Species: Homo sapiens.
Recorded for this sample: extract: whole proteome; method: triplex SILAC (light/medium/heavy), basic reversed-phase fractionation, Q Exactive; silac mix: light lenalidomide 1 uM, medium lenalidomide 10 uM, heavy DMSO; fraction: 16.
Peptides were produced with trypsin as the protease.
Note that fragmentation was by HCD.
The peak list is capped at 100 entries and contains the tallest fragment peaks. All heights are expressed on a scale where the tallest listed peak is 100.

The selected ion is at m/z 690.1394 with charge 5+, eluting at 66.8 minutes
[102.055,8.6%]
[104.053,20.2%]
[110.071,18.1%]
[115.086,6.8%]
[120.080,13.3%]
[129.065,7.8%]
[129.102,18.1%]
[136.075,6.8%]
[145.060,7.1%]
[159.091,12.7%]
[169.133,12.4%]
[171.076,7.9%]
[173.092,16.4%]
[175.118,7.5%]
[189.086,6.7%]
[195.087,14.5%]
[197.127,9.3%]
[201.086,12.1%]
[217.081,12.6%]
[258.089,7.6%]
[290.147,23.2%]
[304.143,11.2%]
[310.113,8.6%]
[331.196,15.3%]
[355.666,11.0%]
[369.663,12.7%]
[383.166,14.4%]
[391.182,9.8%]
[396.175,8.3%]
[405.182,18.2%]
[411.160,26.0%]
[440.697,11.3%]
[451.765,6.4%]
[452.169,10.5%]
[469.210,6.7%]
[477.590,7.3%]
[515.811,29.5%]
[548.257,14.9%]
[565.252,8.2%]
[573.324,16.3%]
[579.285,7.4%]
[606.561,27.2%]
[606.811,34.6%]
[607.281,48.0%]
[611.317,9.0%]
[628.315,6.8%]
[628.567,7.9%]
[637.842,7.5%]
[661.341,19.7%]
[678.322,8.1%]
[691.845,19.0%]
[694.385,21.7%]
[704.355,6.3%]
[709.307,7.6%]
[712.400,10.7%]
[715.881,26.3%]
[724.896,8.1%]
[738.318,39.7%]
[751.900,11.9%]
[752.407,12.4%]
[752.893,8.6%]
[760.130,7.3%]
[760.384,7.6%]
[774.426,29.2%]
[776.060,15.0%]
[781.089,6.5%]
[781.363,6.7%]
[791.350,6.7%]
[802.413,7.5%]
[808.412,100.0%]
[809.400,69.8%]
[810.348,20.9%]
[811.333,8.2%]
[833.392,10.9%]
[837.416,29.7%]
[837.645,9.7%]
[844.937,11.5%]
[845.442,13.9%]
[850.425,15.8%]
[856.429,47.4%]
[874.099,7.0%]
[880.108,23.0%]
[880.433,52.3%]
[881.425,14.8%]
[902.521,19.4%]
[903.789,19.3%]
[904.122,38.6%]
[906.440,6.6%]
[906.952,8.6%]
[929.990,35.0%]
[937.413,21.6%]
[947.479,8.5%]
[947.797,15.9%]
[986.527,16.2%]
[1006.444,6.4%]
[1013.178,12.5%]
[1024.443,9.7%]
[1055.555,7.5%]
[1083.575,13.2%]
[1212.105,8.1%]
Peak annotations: {"102.06": "Imm-E", "104.05": "Imm-M", "110.07": "Imm-H", "129.07": "internal-AG", "145.06": "internal-GS", "159.09": "Imm-W", "169.13": "internal-PV-CO", "175.12": "y1", "189.09": "a2", "195.09": "internal-GH", "197.13": "internal-PV", "217.08": "b2", "258.09": "internal-PC(cam)", "304.14": "b6²⁺", "310.11": "internal-DGH", "369.66": "b7²⁺", "383.17": "a4", "396.18": "b8-H2O²⁺", "405.18": "b8²⁺", "411.16": "b4", "440.70": "b9²⁺", "451.77": "y7²⁺", "452.17": "internal-PC(cam)GH", "469.21": "b10²⁺", "515.81": "y8²⁺", "548.26": "y4", "565.25": "internal-PC(cam)GHI", "573.32": "y9²⁺", "579.29": "a6", "607.28": "b6", "637.84": "y10²⁺", "661.34": "y5", "694.39": "y11²⁺", "738.32": "b7", "751.90": "y12²⁺", "752.41": "y12²⁺ M+1", "774.43": "y6", "776.06": "y19³⁺", "791.35": "b8-H2O", "808.41": "y20³⁺", "837.42": "y21³⁺", "844.94": "y13²⁺", "845.44": "y13²⁺ M+1", "856.43": "y22³⁺", "880.11": "y23³⁺", "902.52": "y7", "903.79": "y24³⁺", "904.12": "y24³⁺ M+1", "929.99": "y15²⁺", "937.41": "b10", "986.53": "y16²⁺", "1006.44": "b11-H2O", "1024.44": "b11", "1083.58": "y18²⁺", "1212.11": "y20²⁺"}
Top candidate: TDGHPVMAAGSPC(cam)GHIGLWDLEDKKLINQMR
How sure: 99%
Close rivals: -
Mods: carbamidomethylation on C13
Molecular formula: C148H236N44O45S3
Precursor mass error: -2.5 ppm
Backbone bonds with an ion: 23 of 30
Source protein: WD repeat-containing protein 36 (WDR36, Q8NI36)
Position in protein: 243-273
Protein's organism: Homo sapiens
Observed mass: 3445.661 Da